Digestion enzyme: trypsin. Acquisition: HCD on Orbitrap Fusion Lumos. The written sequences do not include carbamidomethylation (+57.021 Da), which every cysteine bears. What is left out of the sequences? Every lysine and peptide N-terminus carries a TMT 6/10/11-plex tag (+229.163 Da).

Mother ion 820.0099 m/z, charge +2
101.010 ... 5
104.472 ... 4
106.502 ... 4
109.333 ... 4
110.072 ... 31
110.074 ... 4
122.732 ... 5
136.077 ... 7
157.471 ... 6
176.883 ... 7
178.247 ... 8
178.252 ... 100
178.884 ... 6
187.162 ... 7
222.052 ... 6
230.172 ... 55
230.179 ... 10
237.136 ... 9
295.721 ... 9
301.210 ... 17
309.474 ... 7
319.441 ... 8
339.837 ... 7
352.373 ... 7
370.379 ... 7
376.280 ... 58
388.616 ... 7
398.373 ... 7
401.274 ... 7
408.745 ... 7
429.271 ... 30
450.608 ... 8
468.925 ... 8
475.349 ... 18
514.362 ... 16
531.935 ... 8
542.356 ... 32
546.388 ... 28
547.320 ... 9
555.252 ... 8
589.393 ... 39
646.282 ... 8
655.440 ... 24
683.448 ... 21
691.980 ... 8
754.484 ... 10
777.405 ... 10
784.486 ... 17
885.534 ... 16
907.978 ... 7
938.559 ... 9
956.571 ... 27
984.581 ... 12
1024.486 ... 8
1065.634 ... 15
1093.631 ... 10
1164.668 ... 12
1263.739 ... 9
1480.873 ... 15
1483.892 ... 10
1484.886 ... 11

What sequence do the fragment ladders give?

Taking the precursor at m/z 820.0099 with its charge of 2+, we get a neutral mass of 1638.005 Da.

y series, C-terminal residue first, counted from water plus a proton (19.018):
y1 376.280: +357.262 = K(+229.16)
y2 475.349: +99.069 = V
y3 546.388: +71.039 = A
y4 683.448: +137.060 = H
y5 754.484: +71.036 = A
y7 984.581: +230.097 = a gap that may be E + T, or M + V (this step gives no order)
From: last y ion; to: whole peptide (MH+); difference: 654.43 = a stretch that the mass alone does not identify

b series from the N-terminal end, starting value H+ (1.007):
b1 301.210: +300.203 = A with the terminal +229.16
b2 429.271: +128.061 = Q
b3 542.356: +113.085 = L/I
b4 655.440: +113.084 = L/I
b5 784.486: +129.046 = E
b6 885.534: +101.048 = T
b7 956.571: +71.037 = A
b8 1093.631: +137.060 = H
b9 1164.668: +71.037 = A
b10 1263.739: +99.071 = V
Step from the final b ion to the whole peptide (MH+ - H2O): 357.26 = K(+229.16)

So the match is AQIIETAHAVK, and its mass works out to 1637.987 Da. The mass differences alone cannot distinguish L from I.

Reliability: 99%
Ion assignments: 110.07: Imm-H, 230.17: tag ion, 301.21: b1, 376.28: y1, 401.27: a2, 429.27: b2, 475.35: y2, 514.36: a3, 542.36: b3, 546.39: y3, 547.32: b8^2, 655.44: b4, 683.45: y4, 754.48: y5, 784.49: b5, 885.53: b6, 938.56: b7-18, 956.57: b7, 984.58: y7, 1065.63: a8, 1093.63: b8, 1164.67: b9, 1263.74: b10